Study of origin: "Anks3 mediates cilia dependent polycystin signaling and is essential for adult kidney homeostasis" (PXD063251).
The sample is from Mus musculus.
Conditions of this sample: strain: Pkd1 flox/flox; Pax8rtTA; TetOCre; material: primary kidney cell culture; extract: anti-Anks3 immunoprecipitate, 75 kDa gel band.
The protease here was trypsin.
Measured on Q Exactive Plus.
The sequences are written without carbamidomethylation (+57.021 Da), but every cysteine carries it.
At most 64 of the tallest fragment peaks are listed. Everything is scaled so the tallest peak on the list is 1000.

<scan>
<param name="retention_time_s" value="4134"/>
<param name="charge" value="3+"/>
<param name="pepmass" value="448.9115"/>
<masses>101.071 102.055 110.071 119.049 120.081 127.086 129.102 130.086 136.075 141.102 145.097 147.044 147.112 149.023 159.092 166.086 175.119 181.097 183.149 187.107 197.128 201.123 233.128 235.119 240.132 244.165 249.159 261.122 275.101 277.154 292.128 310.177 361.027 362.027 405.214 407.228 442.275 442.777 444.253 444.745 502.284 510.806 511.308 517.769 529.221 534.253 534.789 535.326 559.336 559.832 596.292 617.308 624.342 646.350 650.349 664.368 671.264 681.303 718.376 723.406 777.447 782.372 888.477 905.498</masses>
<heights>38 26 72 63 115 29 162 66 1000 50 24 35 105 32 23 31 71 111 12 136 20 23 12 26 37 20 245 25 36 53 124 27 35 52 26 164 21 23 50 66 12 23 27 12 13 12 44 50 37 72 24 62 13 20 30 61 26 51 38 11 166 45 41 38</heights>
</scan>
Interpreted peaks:
101.071,Imm-Q
102.055,Imm-E
129.102,y1-H2O
130.086,y1-NH3
136.075,Imm-Y
147.112,y1
233.128,PY-CO internal
249.159,a2
261.122,PY internal
277.154,b2
292.128,YQ internal
310.177,y2
405.214,LYQ internal
407.228,y3
444.253,y7-H2O^2+
444.745,y7-NH3^2+
534.253,YQIE internal
534.789,y8^2+
535.326,y4
646.350,y5-H2O
664.368,y5
777.447,y6
888.477,y7-NH3
905.498,y7
Assignment: YLYQIEKPYK - secure
Chemical formula: C66H97N13O17 | Theoretical neutral mass: 1343.7125 Da | Mass error: +0.1 ppm | Explained intensity: 62% | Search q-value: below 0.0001 | Taxon: Mus musculus | Neutral mass: 1343.713 Da